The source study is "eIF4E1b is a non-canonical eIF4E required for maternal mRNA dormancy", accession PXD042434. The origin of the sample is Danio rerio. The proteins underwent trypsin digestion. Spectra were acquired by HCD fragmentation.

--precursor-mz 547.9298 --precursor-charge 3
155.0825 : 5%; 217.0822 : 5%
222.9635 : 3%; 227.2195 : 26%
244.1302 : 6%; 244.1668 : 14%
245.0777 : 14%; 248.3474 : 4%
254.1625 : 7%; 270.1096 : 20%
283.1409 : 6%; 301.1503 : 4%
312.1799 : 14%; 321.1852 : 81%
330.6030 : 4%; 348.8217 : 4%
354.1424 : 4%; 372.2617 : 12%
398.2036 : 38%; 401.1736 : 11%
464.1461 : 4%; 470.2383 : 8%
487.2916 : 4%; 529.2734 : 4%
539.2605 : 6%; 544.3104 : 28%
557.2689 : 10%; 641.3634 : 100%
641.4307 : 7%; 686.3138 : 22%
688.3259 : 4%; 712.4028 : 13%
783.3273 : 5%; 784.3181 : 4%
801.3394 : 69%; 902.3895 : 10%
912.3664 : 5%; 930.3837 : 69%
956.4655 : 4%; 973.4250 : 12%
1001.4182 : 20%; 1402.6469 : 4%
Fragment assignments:
155.0825 int. PG
217.0822 int. SE
244.1302 int. DK
244.1668 y2
245.0777 int. ED
254.1625 b2
270.1096 int. PGD
301.1503 int. GDK
312.1799 y6-18^2
321.1852 y6^2
372.2617 y3
398.2036 int. PGDK
401.1736 b7^2
470.2383 b4
487.2916 y4
529.2734 a5
539.2605 b5-18
544.3104 y5
557.2689 b5
641.3634 y6
686.3138 b6
712.4028 y7
783.3273 b7-18
784.3181 b7-17
801.3394 b7
902.3895 a8
912.3664 b8-18
930.3837 b8
956.4655 y9
973.4250 a9
1001.4182 b9
Possible identities:
1. RPSESEDEAPGDKPK (confidence 99%)
Modified residues: none
Chemical formula: C67H108N20O28
Monoisotopic mass: 1640.7642 Da
Share of listed intensity explained: 90%
Bonds covered: 11 of 14
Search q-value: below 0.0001
Observed mass: 1640.768 Da
Residues whose order the peaks leave open: R1-P2, S3-E4, P14-K15